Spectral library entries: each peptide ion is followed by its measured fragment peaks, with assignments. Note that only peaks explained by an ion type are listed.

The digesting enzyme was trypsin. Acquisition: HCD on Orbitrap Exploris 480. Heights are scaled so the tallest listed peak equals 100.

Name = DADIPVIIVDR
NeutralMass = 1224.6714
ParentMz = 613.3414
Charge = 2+
mass/charge    height         ion
159.0755       24             a2
175.1180       41             y1
187.0703       43             b2
302.0963       61             b3
310.2113       8              internal IPV
502.2965       7              y4
615.3823       17             y5
811.4982       100            y7
Match confidence: confident, 99%

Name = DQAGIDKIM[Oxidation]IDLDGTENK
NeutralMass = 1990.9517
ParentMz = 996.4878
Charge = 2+
mass/charge    height         ion
129.0644       9              internal AG
129.1011       71             y1-H2O
130.0850       11             y1-NH3
147.1114       24             y1
227.0645       12             b2-NH3
244.0908       72             b2
244.1268       30             y2-NH3
261.1536       56             y2
315.1265       26             b3
355.1189       21             b4-NH3
357.1713       17             internal AGID
372.1416       45             b4
390.1937       16             y3
457.2359       17             a5
485.2298       15             b5
548.2613       64             y5
600.2585       10             b6
663.2834       18             y6
776.3711       30             y7
823.4167       12             b8-H2O
839.4101       11             y15 2+
841.4341       40             b8
874.9265       11             y16 2+
891.3999       100            y8
924.4732       10             b9-CH4SO
930.4515       10             y17-NH3 2+
938.9572       9              y17 2+
964.4747       65             parent-CH4SO 2+
964.9767       86             parent-CH4SO 2+ M+1
987.4662       17             parent-H2O 2+
988.4703       29             b9
1004.4842      19             y9
1087.5172      36             y10-CH4SO
1151.5096      28             y10
1200.5922      19             y11-CH4SO
1216.5815      15             b11
1264.5994      20             y11
1443.7239      19             y13-CH4SO
1444.6975      27             b13
1507.7167      19             y13
Match confidence: confident, 99%